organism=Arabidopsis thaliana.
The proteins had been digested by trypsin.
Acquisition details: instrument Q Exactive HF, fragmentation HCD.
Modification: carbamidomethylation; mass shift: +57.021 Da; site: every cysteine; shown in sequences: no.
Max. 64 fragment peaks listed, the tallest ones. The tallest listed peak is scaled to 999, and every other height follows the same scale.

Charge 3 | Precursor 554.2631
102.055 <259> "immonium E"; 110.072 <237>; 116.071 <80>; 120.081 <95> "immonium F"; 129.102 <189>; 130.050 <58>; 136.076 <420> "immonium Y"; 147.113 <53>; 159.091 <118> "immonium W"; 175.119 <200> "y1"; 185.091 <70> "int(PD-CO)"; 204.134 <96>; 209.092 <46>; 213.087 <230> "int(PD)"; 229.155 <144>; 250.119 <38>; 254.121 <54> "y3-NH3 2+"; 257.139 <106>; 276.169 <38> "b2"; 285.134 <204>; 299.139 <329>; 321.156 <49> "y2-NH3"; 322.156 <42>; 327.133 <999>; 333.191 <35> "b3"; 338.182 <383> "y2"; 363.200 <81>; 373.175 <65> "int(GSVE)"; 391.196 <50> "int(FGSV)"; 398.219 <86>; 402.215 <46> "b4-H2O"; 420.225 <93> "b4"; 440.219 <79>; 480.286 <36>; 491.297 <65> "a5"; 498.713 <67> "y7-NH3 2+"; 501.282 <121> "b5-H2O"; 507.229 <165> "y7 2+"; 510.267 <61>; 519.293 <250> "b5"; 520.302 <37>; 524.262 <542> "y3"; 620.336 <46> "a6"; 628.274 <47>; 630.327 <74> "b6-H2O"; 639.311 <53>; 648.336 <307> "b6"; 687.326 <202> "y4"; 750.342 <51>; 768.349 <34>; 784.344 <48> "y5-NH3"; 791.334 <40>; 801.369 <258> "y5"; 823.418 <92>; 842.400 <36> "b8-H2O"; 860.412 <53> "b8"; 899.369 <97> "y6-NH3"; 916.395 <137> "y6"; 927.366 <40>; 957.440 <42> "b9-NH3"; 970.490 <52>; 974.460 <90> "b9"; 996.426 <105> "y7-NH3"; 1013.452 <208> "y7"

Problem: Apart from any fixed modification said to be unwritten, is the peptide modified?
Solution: No.

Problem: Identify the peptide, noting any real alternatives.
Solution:
* KFGSVEPDNYWYR | 99%

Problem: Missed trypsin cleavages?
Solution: 1 (after K1).

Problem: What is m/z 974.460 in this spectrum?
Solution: m/z 974.460 is b9: the first 9 residues (KFGSVEPDN), charge 1+.

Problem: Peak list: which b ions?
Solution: b2, b3, b4, b5, b6, b8 and b9.